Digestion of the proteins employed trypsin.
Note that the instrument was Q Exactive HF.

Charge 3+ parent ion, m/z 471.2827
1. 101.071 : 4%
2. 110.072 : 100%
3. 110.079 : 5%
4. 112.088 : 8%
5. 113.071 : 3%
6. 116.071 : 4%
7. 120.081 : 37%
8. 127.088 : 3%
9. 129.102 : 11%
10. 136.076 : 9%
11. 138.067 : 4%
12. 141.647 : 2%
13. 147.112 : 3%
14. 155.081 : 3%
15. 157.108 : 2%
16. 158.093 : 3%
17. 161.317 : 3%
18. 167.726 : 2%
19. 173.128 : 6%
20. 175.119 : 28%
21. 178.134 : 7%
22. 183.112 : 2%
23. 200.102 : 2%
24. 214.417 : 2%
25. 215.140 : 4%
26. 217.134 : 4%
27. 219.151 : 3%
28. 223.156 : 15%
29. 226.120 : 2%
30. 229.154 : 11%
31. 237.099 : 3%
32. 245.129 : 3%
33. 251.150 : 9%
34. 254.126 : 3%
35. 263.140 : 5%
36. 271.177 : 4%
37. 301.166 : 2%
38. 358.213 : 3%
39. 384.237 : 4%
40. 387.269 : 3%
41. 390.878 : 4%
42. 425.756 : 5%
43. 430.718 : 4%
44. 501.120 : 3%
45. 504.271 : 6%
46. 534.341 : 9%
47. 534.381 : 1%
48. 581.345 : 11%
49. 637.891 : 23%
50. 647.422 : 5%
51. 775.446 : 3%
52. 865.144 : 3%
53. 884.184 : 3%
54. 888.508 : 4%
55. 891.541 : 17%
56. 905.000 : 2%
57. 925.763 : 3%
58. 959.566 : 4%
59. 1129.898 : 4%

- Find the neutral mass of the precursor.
  Evaluating 3 × (m/z − 1.00728) gives 1410.826 Da.

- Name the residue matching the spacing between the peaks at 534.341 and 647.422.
  The two peaks differ by 113.081; this matches leucine or isoleucine (L/I), residue mass 113.084.

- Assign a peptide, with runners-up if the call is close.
  HLNRPFIFVLR, 0.99

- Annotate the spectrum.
  175.119 y1, 387.269 y3, 534.341 y4, 647.422 y5, 891.541 y7, 581.345 y9++, 637.891 y10++, 251.150 b2, 157.108 y1-H2O, 158.093 y1-NH3, 271.177 y2-NH3, 504.271 b4-NH3, 301.166 b5-NH3++, 223.156 a2, 217.134 int. PF-CO, 245.129 int. PF, 358.213 int. PFI, 384.237 int. LNR, 110.072 imm. H, 112.088 imm. R-NH3, 120.081 imm. F